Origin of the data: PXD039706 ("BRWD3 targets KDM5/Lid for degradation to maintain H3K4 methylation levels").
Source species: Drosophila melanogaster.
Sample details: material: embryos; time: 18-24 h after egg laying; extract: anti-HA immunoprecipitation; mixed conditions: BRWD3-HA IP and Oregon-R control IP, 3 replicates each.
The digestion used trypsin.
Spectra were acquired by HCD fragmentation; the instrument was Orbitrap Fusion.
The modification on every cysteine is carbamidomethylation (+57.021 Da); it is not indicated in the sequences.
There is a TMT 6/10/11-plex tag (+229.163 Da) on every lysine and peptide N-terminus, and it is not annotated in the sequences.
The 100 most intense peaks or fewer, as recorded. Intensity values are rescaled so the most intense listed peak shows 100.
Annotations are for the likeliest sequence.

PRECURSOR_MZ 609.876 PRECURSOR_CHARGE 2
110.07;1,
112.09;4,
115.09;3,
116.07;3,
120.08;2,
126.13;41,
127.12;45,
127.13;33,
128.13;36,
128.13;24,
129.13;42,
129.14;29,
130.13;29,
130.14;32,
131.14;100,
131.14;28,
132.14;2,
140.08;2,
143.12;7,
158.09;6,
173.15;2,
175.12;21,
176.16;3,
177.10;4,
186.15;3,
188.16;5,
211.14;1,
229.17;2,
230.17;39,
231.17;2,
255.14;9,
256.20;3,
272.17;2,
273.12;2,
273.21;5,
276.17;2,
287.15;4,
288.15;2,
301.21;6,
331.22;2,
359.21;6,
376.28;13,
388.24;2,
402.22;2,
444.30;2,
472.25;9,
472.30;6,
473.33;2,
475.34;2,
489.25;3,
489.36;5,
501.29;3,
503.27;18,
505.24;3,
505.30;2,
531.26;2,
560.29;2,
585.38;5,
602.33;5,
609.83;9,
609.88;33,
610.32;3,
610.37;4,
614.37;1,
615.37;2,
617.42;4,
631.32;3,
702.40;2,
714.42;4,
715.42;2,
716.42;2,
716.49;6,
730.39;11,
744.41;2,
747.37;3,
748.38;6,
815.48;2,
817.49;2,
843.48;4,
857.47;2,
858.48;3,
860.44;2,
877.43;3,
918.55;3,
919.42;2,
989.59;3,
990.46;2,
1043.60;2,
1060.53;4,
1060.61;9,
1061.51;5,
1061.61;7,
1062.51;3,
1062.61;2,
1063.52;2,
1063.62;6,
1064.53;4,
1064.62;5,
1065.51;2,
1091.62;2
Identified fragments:
376.28 → y1
489.36 → y2
617.42 → y3
716.49 → y4
918.55 → y6
301.21 → b1
388.24 → b2
503.27 → b3
602.33 → b4
730.39 → b5
843.48 → b6
273.21 → a1
702.40 → a5
815.48 → a6
609.88 → parent(2+)
230.17 → intact tag
126.13 → tag reporter
127.12 → tag reporter
127.13 → tag reporter
128.13 → tag reporter
128.13 → tag reporter
129.13 → tag reporter
129.14 → tag reporter
130.13 → tag reporter
130.14 → tag reporter
131.14 → tag reporter
131.14 → tag reporter
132.14 → tag reporter+i
231.17 → intact tag+i
610.37 → parent(2+)+i
Peptide call: ASDVQIK
Confidence: 99%
Modifications: only the fixed ones; Theoretical neutral mass: 1217.7385 Da; Explained intensity: 71%; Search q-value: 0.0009; Taxon: Drosophila melanogaster; Precursor neutral mass: 1217.737 Da; Stretches of unproven order: none